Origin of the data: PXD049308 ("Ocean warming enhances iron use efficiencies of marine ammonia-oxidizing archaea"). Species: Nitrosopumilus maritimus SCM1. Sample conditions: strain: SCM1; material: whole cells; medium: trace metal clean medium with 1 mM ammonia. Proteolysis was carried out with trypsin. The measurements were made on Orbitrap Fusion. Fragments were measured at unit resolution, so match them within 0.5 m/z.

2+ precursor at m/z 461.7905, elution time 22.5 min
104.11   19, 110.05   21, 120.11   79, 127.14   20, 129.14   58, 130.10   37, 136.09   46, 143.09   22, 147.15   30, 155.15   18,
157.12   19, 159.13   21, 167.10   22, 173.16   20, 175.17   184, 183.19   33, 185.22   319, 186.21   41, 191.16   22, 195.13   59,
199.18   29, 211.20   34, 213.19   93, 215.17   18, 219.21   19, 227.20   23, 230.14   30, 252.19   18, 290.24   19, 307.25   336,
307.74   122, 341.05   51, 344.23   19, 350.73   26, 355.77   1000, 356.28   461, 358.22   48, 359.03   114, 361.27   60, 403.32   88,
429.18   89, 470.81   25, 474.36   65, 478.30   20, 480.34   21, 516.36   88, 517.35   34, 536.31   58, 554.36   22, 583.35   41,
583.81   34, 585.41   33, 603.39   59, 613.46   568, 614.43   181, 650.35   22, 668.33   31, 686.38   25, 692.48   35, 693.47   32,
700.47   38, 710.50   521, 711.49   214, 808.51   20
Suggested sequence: VIPPLIDR
Posterior probability: 99%
Next best: none in contention
Modifications: none; Elemental formula: C43H75N11O11; Calculated monoisotopic mass: 921.5648 Da; Mass error: +1.8 ppm; From protein: Sodium/hydrogen exchanger (Nmar_0446, A9A5E3); Protein positions: 252-259; Species: Nitrosopumilus maritimus; Observed mass: 921.566 Da
Annotation: y1-H2O at 157.12, y1 at 175.17, a2 at 185.22, b2-H2O at 195.13, b2 at 213.19, y2 at 290.24, y5^2 at 307.25, y6^2 at 355.77, y3 at 403.32, y4 at 516.36, y4 13C at 517.35, y5 at 613.46, y5 13C at 614.43, y6-H2O at 692.48, y6 at 710.50, y6 13C at 711.49